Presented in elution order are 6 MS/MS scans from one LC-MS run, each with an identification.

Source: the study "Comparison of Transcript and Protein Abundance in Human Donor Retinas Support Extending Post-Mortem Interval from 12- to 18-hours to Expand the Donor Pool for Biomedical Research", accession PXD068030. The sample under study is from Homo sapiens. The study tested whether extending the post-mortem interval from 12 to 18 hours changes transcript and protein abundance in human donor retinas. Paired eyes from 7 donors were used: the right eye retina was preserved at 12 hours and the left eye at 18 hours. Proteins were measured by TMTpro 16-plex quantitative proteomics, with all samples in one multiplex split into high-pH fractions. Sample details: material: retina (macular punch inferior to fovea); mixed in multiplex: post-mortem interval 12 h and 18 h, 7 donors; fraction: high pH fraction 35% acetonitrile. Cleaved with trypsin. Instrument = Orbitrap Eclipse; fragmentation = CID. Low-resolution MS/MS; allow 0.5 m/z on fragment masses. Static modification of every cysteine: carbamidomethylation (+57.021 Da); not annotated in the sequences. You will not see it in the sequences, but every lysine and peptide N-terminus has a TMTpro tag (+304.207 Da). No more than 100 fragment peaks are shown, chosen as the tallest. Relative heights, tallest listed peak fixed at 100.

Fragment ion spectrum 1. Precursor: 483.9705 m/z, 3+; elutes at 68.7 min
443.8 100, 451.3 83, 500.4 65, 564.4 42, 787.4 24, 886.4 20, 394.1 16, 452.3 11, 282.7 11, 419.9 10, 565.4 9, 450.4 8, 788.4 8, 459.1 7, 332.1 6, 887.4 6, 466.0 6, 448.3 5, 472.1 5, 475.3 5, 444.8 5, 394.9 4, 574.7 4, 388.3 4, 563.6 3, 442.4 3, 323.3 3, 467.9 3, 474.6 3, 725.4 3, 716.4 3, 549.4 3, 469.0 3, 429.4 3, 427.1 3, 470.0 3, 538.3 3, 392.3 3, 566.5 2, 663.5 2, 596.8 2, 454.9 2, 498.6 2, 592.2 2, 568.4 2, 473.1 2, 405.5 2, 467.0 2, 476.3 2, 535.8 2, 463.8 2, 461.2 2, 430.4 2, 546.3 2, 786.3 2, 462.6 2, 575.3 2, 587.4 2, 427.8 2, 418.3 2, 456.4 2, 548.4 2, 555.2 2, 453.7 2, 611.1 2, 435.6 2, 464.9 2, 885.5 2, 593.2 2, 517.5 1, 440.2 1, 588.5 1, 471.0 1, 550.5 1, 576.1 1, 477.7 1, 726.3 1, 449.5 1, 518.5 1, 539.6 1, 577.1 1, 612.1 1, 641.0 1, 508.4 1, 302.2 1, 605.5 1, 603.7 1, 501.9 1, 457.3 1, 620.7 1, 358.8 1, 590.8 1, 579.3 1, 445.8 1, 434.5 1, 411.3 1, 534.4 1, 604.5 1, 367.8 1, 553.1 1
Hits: {"TFYAVLK": 0.95}
Share of listed intensity explained: 66%; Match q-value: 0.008; Neutral mass: 1448.890 Da
Fragment ions:
| m/z | ion |
|---|---|
| 451.3 | y1 |
| 564.4 | y2 |
| 282.7 | y2^2+ |
| 663.5 | y3 |
| 716.4 | b3 |
| 787.4 | b4 |
| 394.1 | b4^2+ |
| 886.4 | b5 |
| 443.8 | b5^2+ |
| 500.4 | b6^2+ |
| 452.3 | y1 isotope |
| 565.4 | y2 isotope |
| 788.4 | b4 isotope |
| 887.4 | b5 isotope |

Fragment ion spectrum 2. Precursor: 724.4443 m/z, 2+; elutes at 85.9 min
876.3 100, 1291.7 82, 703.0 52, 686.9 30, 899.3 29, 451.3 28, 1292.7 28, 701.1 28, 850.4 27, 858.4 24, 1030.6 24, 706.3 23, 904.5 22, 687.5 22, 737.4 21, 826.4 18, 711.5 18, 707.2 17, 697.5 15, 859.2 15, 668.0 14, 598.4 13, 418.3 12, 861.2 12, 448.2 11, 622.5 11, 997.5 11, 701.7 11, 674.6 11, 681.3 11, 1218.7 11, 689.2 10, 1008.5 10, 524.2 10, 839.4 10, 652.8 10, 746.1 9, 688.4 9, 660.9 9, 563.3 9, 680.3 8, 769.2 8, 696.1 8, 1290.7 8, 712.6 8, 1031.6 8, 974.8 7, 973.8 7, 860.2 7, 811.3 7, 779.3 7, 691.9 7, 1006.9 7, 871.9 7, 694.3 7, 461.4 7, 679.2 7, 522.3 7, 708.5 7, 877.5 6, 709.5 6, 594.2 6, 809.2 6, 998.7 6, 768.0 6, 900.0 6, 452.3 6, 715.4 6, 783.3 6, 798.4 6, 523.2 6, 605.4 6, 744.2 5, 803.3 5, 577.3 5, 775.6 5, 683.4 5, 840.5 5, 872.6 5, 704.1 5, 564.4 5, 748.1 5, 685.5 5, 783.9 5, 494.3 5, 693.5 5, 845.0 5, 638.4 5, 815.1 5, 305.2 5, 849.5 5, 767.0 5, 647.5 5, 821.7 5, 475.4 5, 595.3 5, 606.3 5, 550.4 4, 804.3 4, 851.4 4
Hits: {"LGFDLFK": 0.90}
Share of listed intensity explained: 19%; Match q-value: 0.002; Neutral mass: 1446.874 Da
Fragment ions:
| m/z | ion |
|---|---|
| 451.3 | y1 |
| 598.4 | y2 |
| 711.5 | y3 |
| 826.4 | y4 |
| 1030.6 | y6 |
| 418.3 | b1 |
| 475.4 | b2 |
| 622.5 | b3 |
| 737.4 | b4 |
| 850.4 | b5 |
| 997.5 | b6 |
| 693.5 | y3-H2O |
| 715.4 | parent-H2O^2+ |
| 452.3 | y1 isotope |
| 712.6 | y3 isotope |
| 851.4 | b5 isotope |
| 998.7 | b6 isotope |
| 1031.6 | y6 isotope |

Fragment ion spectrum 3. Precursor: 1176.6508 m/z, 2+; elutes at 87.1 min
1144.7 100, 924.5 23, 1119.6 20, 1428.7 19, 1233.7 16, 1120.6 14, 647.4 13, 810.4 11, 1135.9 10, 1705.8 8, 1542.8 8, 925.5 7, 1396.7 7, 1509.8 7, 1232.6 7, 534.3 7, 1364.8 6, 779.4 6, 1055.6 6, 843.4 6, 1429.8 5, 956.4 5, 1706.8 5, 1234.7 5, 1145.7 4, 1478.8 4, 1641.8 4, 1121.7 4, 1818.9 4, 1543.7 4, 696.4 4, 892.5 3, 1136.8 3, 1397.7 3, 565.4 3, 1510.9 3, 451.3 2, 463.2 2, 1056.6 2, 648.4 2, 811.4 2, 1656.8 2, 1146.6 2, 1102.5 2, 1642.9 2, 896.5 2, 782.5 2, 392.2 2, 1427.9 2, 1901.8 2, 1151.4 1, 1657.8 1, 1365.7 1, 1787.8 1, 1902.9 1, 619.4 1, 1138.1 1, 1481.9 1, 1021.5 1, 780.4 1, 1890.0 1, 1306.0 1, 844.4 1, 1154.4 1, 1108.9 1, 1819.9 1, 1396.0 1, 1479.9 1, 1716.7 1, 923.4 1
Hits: {"SAAIYNPVIYIM(+15.99)MNK": 0.98}
Share of listed intensity explained: 52%; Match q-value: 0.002; Neutral mass: 2351.287 Da
Fragment ions:
| m/z | ion |
|---|---|
| 451.3 | y1 |
| 565.4 | y2 |
| 696.4 | y3 |
| 843.4 | y4 |
| 956.4 | y5 |
| 1119.6 | y6 |
| 1232.6 | y7 |
| 1428.7 | y9 |
| 1542.8 | y10 |
| 1705.8 | y11 |
| 1818.9 | y12 |
| 392.2 | b1 |
| 534.3 | b3 |
| 647.4 | b4 |
| 810.4 | b5 |
| 924.5 | b6 |
| 1021.5 | b7 |
| 1233.7 | b9 |
| 1396.7 | b10 |
| 1509.8 | b11 |
| 1656.8 | b12 |
| 648.4 | b4 isotope |
| 811.4 | b5 isotope |
| 844.4 | y4 isotope |
| 925.5 | b6 isotope |
| 1234.7 | b9 isotope |
| 1397.7 | b10 isotope |
| 1429.8 | y9 isotope |
| 1510.9 | b11 isotope |
| 1543.7 | y10 isotope |
| 1657.8 | b12 isotope |
| 1706.8 | y11 isotope |
| 1819.9 | y12 isotope |

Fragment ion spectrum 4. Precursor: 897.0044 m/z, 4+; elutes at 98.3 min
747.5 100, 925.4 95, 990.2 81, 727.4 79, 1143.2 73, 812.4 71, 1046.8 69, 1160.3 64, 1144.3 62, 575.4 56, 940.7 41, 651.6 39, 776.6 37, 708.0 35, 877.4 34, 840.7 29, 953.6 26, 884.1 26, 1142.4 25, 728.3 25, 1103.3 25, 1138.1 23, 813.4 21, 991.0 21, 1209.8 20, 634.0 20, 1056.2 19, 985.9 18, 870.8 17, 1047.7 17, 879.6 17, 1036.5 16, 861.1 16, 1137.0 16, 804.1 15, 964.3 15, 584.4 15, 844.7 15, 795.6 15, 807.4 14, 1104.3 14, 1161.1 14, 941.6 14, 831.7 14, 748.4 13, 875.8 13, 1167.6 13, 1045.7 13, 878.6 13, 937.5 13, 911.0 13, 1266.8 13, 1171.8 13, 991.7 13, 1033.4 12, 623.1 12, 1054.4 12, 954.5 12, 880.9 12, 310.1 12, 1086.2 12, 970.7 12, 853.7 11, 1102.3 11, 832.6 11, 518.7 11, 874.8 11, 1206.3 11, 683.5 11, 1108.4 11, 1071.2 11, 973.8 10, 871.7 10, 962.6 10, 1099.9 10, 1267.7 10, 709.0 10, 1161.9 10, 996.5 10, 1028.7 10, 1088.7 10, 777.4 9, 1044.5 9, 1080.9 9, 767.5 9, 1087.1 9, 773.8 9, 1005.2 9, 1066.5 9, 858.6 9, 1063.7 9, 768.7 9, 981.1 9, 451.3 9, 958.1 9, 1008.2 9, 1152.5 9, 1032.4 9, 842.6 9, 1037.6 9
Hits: {"DSGYPETLVNLIVLSQHLGKPPEVTNR": 0.99}
Share of listed intensity explained: 43%; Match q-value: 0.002; Neutral mass: 3583.988 Da
Fragment ions:
| m/z | ion |
|---|---|
| 812.4 | y7 |
| 651.6 | y9^2+ |
| 708.0 | y10^2+ |
| 776.6 | y11^2+ |
| 884.1 | y13^2+ |
| 940.7 | y14^2+ |
| 990.2 | y15^2+ |
| 1046.8 | y16^2+ |
| 1103.3 | y17^2+ |
| 1160.3 | y18^2+ |
| 1209.8 | y19^2+ |
| 727.4 | b4 |
| 1054.4 | b7 |
| 1167.6 | b8 |
| 747.5 | b11^2+ |
| 853.7 | b13^2+ |
| 1086.2 | b17^2+ |
| 1036.5 | b7-H2O |
| 925.4 | b20^3+ or a6 |
| 728.3 | b4 isotope |
| 813.4 | y7 isotope |
| 1037.6 | b7-H2O isotope |

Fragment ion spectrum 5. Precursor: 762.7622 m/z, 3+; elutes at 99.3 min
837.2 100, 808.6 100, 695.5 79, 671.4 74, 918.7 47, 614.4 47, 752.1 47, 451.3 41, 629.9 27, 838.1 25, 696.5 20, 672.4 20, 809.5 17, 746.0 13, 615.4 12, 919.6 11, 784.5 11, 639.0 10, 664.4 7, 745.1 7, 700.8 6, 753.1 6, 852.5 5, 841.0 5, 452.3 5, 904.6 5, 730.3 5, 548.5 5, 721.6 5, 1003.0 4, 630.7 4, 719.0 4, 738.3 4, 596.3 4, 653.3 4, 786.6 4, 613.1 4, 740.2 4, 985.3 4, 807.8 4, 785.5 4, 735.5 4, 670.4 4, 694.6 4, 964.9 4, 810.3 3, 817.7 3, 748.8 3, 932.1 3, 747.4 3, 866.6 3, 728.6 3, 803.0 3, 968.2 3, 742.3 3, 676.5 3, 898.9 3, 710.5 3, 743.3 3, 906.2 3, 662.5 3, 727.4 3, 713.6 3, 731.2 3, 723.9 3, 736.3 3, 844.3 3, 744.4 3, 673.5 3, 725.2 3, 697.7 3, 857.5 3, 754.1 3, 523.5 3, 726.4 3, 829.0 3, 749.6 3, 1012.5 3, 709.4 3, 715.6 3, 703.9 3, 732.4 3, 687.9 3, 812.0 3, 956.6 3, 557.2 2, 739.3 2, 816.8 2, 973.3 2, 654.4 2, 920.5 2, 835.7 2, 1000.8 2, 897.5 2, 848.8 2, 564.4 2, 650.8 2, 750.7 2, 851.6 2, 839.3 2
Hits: {"YNEVMATYLLLGYK": 0.99}
Share of listed intensity explained: 64%; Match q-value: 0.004; Neutral mass: 2285.265 Da
Fragment ions:
| m/z | ion |
|---|---|
| 451.3 | y1 |
| 614.4 | y2 |
| 671.4 | y3 |
| 784.5 | y4 |
| 1012.5 | b6 |
| 639.0 | b8^2+ |
| 695.5 | b9^2+ |
| 752.1 | b10^2+ |
| 808.6 | b11^2+ |
| 837.2 | b12^2+ |
| 918.7 | b13^2+ |
| 629.9 | b8-H2O^2+ |
| 452.3 | y1 isotope |
| 615.4 | y2 isotope |
| 672.4 | y3 isotope |
| 785.5 | y4 isotope |

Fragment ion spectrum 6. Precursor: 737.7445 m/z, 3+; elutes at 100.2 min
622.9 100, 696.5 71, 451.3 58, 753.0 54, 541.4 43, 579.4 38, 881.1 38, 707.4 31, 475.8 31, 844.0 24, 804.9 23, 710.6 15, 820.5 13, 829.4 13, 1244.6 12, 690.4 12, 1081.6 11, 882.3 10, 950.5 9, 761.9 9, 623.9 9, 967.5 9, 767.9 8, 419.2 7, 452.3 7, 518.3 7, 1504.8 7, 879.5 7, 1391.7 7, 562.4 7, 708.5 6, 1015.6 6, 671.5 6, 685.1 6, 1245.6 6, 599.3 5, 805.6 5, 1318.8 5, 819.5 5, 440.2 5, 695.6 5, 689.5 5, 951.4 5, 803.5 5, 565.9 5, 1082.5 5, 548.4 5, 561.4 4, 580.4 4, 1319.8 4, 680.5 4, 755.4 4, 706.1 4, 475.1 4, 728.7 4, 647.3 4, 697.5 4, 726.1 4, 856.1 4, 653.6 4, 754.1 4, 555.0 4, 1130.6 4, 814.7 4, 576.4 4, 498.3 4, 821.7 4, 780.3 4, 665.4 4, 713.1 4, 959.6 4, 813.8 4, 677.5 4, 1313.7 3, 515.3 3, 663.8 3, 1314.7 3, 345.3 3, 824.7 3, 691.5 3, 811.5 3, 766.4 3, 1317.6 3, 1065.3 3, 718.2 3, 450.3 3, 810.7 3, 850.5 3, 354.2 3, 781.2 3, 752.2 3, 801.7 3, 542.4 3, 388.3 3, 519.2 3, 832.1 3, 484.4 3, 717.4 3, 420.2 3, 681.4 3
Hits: {"DQFALAMYFIQQK": 0.99}
Share of listed intensity explained: 64%; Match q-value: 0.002; Neutral mass: 2210.212 Da
Fragment ions:
| m/z | ion |
|---|---|
| 451.3 | y1 |
| 579.4 | y2 |
| 707.4 | y3 |
| 820.5 | y4 |
| 967.5 | y5 |
| 1130.6 | y6 |
| 565.9 | y6^2+ |
| 548.4 | b2 |
| 766.4 | b4 |
| 879.5 | b5 |
| 950.5 | b6 |
| 475.8 | b6^2+ |
| 1081.6 | b7 |
| 541.4 | b7^2+ |
| 1244.6 | b8 |
| 622.9 | b8^2+ |
| 1391.7 | b9 |
| 696.5 | b9^2+ |
| 1504.8 | b10 |
| 753.0 | b10^2+ |
| 881.1 | b12^2+ |
| 561.4 | y2-H2O |
| 562.4 | y2-NH3 |
| 690.4 | y3-NH3 |
| 452.3 | y1 isotope |
| 580.4 | y2 isotope |
| 691.5 | y3-NH3 isotope |
| 708.5 | y3 isotope |
| 821.7 | y4 isotope |
| 951.4 | b6 isotope |
| 1082.5 | b7 isotope |
| 1245.6 | b8 isotope |